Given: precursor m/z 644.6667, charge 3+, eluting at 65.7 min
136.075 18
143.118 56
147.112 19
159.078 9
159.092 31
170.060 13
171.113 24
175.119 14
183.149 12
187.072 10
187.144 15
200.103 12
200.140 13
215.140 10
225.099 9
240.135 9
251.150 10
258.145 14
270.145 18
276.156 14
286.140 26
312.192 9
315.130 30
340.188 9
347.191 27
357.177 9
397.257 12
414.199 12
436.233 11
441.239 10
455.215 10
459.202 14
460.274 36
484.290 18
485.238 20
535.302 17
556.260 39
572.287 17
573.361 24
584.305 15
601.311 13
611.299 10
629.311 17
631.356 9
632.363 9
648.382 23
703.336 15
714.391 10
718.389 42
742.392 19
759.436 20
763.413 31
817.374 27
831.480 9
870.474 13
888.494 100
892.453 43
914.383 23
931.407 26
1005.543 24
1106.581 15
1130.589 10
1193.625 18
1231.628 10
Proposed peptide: TPIEDFNNIGLSFSHIK
Match probability: 0.98
Runners-up: nothing close
Modifications: none
Molecular formula: C88H134N22O27
Calculated mass: 1930.9789 Da
Precursor error: -0.3 ppm
Matched intensity: 38%
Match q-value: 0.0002
Protein match: Vitellogenin domain-containing protein (RRG08_041073, A0AAE0Y851)
Location: 3096-3112
Measured neutral mass: 1930.978 Da
Interpreted peaks: 147.112 y1+, 171.113 a2+, 240.135 int(GLS-H2O), 258.145 int(GLS), 312.192 b3+, 340.188 int(PIE), 397.257 y3+, 436.233 y8-NH3++, 441.239 b4+, 455.215 int(PIED), 459.202 int(SFSH), 484.290 y4+, 556.260 b5+, 631.356 y5+, 703.336 b6+, 718.389 y6+, 817.374 b7+, 831.480 y7+, 870.474 y8-H2O+, 888.494 y8+, 914.383 b8-NH3+, 931.407 b8+

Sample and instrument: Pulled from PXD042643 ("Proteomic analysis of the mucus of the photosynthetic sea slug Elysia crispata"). Source species: Elysia crispata. Mucus extracted in Tris/urea/SDS buffer, reduced, alkylated, acetone-precipitated; SDS-PAGE, in-gel trypsin digestion; nanoLC (EASY-Spray C18, 120 min gradient) on Q Exactive Orbitrap MS/MS. Conditions of this sample: material: mucus; time: adult. The proteins had been digested by trypsin. MS instrument: Q Exactive | fragmentation: HCD.